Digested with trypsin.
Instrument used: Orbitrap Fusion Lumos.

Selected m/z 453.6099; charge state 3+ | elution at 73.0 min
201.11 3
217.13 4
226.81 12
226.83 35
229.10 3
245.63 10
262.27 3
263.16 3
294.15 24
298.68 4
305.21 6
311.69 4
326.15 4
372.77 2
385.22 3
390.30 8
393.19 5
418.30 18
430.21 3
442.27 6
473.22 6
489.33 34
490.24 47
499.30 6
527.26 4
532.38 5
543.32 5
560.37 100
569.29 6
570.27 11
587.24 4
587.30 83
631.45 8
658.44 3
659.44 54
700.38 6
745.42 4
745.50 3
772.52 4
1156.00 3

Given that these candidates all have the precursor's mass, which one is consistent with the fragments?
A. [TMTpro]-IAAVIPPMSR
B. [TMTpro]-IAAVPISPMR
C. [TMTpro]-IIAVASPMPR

Selected: A, [TMTpro]-IAAVIPPMSR.

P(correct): 99%
Interpreted peaks:
  201.11 int PM-CO
  229.10 int PM
  245.63 y4++
  294.15 y5++
  305.21 tag ion
  326.15 int PPM
  390.30 a1
  393.19 y3
  418.30 b1
  473.22 y4-NH3
  489.33 b2
  490.24 y4
  532.38 a3
  560.37 b3
  569.29 y5-H2O
  570.27 y5-NH3
  587.30 y5
  631.45 a4
  659.44 b4
  700.38 y6
  772.52 b5